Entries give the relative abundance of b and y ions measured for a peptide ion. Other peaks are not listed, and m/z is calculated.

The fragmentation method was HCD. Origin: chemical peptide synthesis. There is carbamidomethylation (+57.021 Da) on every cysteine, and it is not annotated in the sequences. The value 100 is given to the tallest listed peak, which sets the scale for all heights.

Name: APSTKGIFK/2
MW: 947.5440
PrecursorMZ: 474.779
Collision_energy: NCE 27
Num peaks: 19
147.113 9 y1
169.097 11 b2
256.129 2 b3
294.181 5 y2
347.218 1 y6++
357.177 1 b4
390.734 10 y7++
401.727 1 b8++
407.265 1 y3
439.261 100 y8++
464.287 6 y4
485.272 1 b5
542.293 1 b6
592.382 3 y5
655.377 3 b7
693.429 6 y6
780.461 27 y7
802.446 6 b8
877.514 5 y8

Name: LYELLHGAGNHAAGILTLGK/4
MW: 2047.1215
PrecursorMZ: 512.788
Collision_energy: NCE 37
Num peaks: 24
147.113 38 y1
204.134 100 y2
277.155 15 b2
317.218 54 y3
406.197 42 b3
418.266 48 y4
472.928 17 y15+++
490.798 9 y10++
519.281 5 b4
531.350 26 y5
603.307 4 b11++
638.825 3 b12++
640.359 42 y14++
644.434 3 y6
701.456 34 y7
702.855 24 b14++
708.889 27 y15++
759.397 4 b15++
765.431 11 y16++
772.493 66 y8
843.530 31 y9
954.504 4 b9
980.589 3 y10
1279.712 4 y14

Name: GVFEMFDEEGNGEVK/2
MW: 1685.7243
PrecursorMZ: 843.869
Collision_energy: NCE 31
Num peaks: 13
147.113 40 y1
157.097 7 b2
246.181 28 y2
304.166 41 b3
432.245 10 y4
433.208 16 b4
603.310 50 y6
732.352 19 y7
861.395 41 y8
976.422 73 y9
1123.490 100 y10
1254.531 35 y11
1383.573 13 y12

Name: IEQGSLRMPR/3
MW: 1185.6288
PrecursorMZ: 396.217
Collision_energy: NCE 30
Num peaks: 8
175.119 21 y1
243.134 7 b2
272.172 7 y2
336.702 1 y5++
403.212 5 y3
408.729 16 y7++
472.758 64 y8++
537.280 100 y9++

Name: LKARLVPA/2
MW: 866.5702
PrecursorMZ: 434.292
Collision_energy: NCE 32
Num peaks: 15
187.108 100 y2
235.166 1 b4++
242.186 2 b2
286.176 1 y3
291.708 2 b5++
313.223 1 b3
341.242 8 b6++
377.750 8 y7++
389.769 6 b7++
469.325 6 b4
555.361 2 y5
582.409 14 b5
626.398 48 y6
681.477 72 b6
754.493 16 y7

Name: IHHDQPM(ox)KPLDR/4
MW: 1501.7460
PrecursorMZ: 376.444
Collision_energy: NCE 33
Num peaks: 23
175.119 40 y1
194.608 2 b3++
250.645 20 y4++
251.150 15 b2
252.122 4 b4++
290.146 13 y2
291.493 1 y7+++
314.692 2 y5++
316.151 6 b5++
364.677 2 b6++
388.209 10 b3
388.210 10 y6++
403.230 20 y3
418.208 1 y10+++
436.737 9 y7++
463.895 3 y11+++
500.283 100 y4
503.236 6 b4
626.809 2 y10++
628.378 16 y5
631.295 6 b5
775.413 2 y6
872.466 1 y7

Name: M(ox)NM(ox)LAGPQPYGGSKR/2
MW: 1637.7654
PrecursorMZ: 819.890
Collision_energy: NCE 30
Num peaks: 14
175.119 18 y1
262.086 17 b2
409.121 35 b3
504.289 16 y5
522.205 20 b4
593.242 14 b5
689.351 3 y13++
746.372 4 y14++
764.405 54 y7
875.375 4 b8
989.516 38 y9
1046.538 100 y10
1117.575 57 y11
1230.659 21 y12

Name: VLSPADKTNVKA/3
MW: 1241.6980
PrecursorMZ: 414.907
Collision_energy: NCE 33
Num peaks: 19
213.160 50 b2
218.150 44 y2
300.192 6 b3
317.218 5 y3
330.706 2 y6++
388.219 5 y7++
423.738 16 y8++
431.261 6 y4
463.751 8 b9++
472.264 100 y9++
515.780 33 y10++
532.309 11 y5
572.322 2 y11++
660.404 11 y6
775.431 20 y7
846.468 23 y8
926.494 2 b9
943.521 10 y9
1030.553 1 y10

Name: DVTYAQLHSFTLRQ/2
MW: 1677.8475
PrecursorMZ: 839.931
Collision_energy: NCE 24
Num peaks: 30
147.076 4 y1
215.103 26 b2
303.178 27 y2
316.150 50 b3
416.262 17 y3
444.738 4 y7++
479.214 22 b4
501.280 3 y8++
517.309 33 y4
550.251 38 b5
565.309 19 y9++
600.828 37 y10++
664.378 28 y5
678.309 24 b6
682.359 56 y11++
732.883 100 y12++
751.410 79 y6
766.896 78 b13++
782.418 33 y13++
791.393 28 b7
888.469 85 y7
928.452 26 b8
1001.553 34 y8
1015.484 9 b9
1129.611 29 y9
1162.553 5 b10
1200.648 25 y10
1263.600 3 b11
1363.712 8 y11
1376.684 4 b12

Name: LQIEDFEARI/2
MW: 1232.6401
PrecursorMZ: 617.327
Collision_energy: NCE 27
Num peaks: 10
242.150 68 b2
355.234 4 b3
359.240 8 y3
488.283 5 y4
551.780 11 b9++
635.351 14 y5
750.378 18 y6
879.421 45 y7
992.505 100 y8
1120.563 5 y9

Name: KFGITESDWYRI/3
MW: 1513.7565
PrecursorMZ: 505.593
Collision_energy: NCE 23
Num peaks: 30
132.102 6 y1
226.137 2 y3++
274.166 2 b5++
276.171 5 b2
288.203 17 y2
319.176 31 y4++
333.192 2 b3
338.687 5 b6++
376.690 11 y5++
382.203 6 b7++
420.206 14 y6++
439.716 7 b8++
446.276 37 b4
451.266 100 y3
484.727 2 y7++
532.756 6 b9++
535.251 4 y8++
547.324 24 b5
591.793 1 y9++
637.346 71 y4
676.366 39 b6
692.338 9 b11++
693.838 1 y11++
752.373 28 y5
763.398 9 b7
839.405 27 y6
878.425 30 b8
968.447 3 y7
1064.505 2 b9
1069.495 1 y8

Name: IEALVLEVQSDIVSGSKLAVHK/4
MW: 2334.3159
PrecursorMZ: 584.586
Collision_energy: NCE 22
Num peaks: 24
147.113 2 y1
243.134 17 b2
314.171 4 b3
427.255 4 b4
490.275 15 y14+++
513.309 7 y10++
523.298 30 y15+++
526.324 32 b5
566.312 10 y16+++
569.851 6 y11++
604.007 7 y17+++
627.364 17 y12++
637.030 5 y18+++
639.408 14 b6
670.880 99 y13++
698.404 13 y20+++
734.910 100 y14++
741.418 4 y21+++
768.450 54 b7
784.444 40 y15++
848.965 20 y16++
867.519 4 b8
905.507 8 y17++
955.041 3 y18++

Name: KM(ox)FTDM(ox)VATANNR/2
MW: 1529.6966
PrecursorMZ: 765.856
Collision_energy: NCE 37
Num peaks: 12
175.119 27 y1
276.138 22 b2
289.162 15 y2
403.205 6 y3
474.242 32 y4
575.290 69 y5
646.327 100 y6
745.395 56 y7
892.431 21 y8
1007.457 8 y9
1108.505 21 y10
1255.574 19 y11